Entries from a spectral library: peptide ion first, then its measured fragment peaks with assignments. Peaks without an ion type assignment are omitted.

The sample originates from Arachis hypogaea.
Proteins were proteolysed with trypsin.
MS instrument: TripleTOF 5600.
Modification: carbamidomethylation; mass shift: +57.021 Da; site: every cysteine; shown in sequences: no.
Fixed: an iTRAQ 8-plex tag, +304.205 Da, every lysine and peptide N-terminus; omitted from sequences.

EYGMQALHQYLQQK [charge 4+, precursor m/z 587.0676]
m/z 451.317, Int. 100 "y1"
m/z 136.076, Int. 96 "immonium Y"
m/z 110.071, Int. 58 "immonium H"
m/z 434.253, Int. 46 "b1"
m/z 654.339, Int. 46 "b3"
m/z 305.211, Int. 32 "tag ion"
m/z 1362.659, Int. 25 "b9"
m/z 1097.558, Int. 22 "b7"
m/z 913.442, Int. 20 "b5"
m/z 1234.613, Int. 20 "b8"
m/z 562.343, Int. 17 "y2-NH3"
m/z 984.468, Int. 16 "b6"
m/z 1525.764, Int. 14 "b10"
m/z 597.311, Int. 13 "b2"
m/z 785.385, Int. 13 "b4"
m/z 1638.829, Int. 11 "b11"
m/z 406.258, Int. 10 "a1"
Confidence: high, 99%

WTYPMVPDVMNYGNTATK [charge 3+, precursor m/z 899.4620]
m/z 136.075, Int. 100 "immonium Y"
m/z 451.317, Int. 86 "y1"
m/z 755.412, Int. 65 "b3"
m/z 1082.577, Int. 58 "b6"
m/z 312.159, Int. 58 "int. VPD"
m/z 491.300, Int. 42 "b1"
m/z 592.338, Int. 35 "b2"
m/z 552.369, Int. 31 "y2"
m/z 895.500, Int. 29 "y6"
m/z 737.396, Int. 28 "b3-H2O"
m/z 727.417, Int. 27 "a3"
m/z 463.301, Int. 24 "a1"
m/z 574.321, Int. 24 "b2-H2O"
m/z 852.453, Int. 21 "b4"
m/z 724.454, Int. 20 "y4"
Confidence: high, 99%

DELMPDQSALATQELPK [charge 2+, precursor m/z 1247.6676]
m/z 548.364, Int. 100 "y2"
m/z 793.413, Int. 87 "b4"
m/z 662.357, Int. 87 "b3"
m/z 549.279, Int. 56 "b2"
m/z 1005.485, Int. 54 "b6"
m/z 451.315, Int. 45 "y1"
m/z 1404.699, Int. 27 "b10"
m/z 420.246, Int. 23 "b1"
m/z 661.452, Int. 20 "y3"
m/z 790.498, Int. 16 "y4"
m/z 918.548, Int. 16 "y5"
m/z 634.361, Int. 11 "a3"
Confidence: high, 99%